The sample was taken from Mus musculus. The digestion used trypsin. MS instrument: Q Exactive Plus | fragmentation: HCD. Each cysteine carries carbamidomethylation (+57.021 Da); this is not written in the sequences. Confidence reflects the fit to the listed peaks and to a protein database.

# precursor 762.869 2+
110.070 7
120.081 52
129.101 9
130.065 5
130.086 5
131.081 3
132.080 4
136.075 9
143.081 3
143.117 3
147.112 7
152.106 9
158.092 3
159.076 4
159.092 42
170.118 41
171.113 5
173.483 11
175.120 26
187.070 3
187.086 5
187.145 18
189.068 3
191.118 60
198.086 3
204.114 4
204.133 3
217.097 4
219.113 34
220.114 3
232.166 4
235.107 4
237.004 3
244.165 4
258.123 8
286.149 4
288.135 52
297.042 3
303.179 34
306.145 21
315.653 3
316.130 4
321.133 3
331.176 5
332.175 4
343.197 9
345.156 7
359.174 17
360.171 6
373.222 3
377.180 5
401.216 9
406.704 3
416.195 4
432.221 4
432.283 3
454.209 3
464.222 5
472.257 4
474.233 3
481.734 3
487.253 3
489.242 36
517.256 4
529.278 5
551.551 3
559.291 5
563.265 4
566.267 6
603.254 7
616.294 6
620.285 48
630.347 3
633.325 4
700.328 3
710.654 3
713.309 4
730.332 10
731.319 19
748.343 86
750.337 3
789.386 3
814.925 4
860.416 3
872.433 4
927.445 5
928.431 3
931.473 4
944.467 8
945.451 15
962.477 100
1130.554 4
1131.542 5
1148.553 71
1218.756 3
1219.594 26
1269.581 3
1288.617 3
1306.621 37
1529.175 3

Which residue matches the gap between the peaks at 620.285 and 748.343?
Spacing 128.058 -> glutamine (Q), residue mass 128.059.

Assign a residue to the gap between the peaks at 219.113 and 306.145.
The gap equals 87.032 and corresponds to serine (S), which has a residue mass of 87.032.

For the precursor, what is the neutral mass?
Computed: 1523.723 Da. Method: (m/z − 1.00728) × 2.

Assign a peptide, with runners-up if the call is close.
- AFSAWK(+86.04)QMGEQR	0.90

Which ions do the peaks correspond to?
y7 at 962.477; y6 at 748.343; y8 at 1148.553; a2 at 191.118; b3-H2O at 288.135; immonium F at 120.081; y5 at 620.285; immonium W at 159.092; y10 at 1306.621; y4 at 489.242; y2 at 303.179; b2 at 219.113; y9 at 1219.594; y1 at 175.120; b3 at 306.145; y6-NH3 at 731.319; b4-H2O at 359.174; y7-NH3 at 945.451; y6-H2O at 730.332; internal-K(+86.04)Q at 343.197; y7-H2O at 944.467; internal-AW at 258.123; y5-NH3 at 603.254; internal-SAW at 345.156; y8-NH3^2+ at 566.267; b4 at 377.180; internal-WK(+86.04)Q at 529.278; internal-SAWK(+86.04) at 559.291; internal-SA at 159.076; y8-H2O at 1130.554; internal-FS at 235.107; internal-AWK(+86.04) at 472.257; b5 at 563.265; y3 at 432.221; internal-FS-H2O at 217.097; y2-NH3 at 286.149; internal-SA-CO at 131.081; internal-GE at 187.070; y10-H2O at 1288.617; b2 M+1 at 220.114; internal-MG at 189.068; y1-NH3 at 158.092